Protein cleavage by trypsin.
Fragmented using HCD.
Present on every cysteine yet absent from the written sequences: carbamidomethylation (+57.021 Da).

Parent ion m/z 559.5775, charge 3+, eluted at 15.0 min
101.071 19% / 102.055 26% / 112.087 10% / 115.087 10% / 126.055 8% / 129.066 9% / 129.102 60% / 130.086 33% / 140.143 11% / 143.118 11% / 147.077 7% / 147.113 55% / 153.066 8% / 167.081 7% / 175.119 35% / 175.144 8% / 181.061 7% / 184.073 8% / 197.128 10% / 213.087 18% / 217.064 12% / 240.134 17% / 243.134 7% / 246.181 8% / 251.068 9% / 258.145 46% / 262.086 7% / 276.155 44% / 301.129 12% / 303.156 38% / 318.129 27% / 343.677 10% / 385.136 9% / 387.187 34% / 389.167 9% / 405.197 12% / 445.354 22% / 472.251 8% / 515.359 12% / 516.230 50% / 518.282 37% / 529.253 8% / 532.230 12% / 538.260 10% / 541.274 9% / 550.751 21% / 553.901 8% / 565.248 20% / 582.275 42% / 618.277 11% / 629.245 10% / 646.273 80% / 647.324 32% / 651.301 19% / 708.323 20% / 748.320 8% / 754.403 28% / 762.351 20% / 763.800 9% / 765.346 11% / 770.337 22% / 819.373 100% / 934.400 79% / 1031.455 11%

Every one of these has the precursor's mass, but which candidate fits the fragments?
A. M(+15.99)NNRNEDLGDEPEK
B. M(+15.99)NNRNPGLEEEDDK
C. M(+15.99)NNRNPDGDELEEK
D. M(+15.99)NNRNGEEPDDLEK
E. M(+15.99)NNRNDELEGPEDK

C (M(+15.99)NNRNPDGDELEEK). Compare the matched b and y ions: 10 for A, 11 for B, 16 for C, 10 for D and 9 for E.

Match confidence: firm, 99%
Interpreted peaks: 147.113 [y1], 276.155 [y2], 405.197 [y3], 518.282 [y4], 647.324 [y5], 762.351 [y6], 819.373 [y7], 934.400 [y8], 1031.455 [y9], 516.230 [y9^2], 651.301 [y11^2], 708.323 [y12^2], 765.346 [y13^2], 262.086 [b2], 532.230 [b4], 646.273 [b5], 129.102 [y1-H2O], 130.086 [y1-NH3], 258.145 [y2-H2O], 387.187 [y3-H2O], 582.275 [b5-CH4SO], 629.245 [b5-NH3], 618.277 [a5], 553.901 [parent-NH3^3], 213.087 [PD internal], 243.134 [EL internal], 385.136 [PDGD internal], 102.055 [Imm-E], 112.087 [Imm-R-NH3]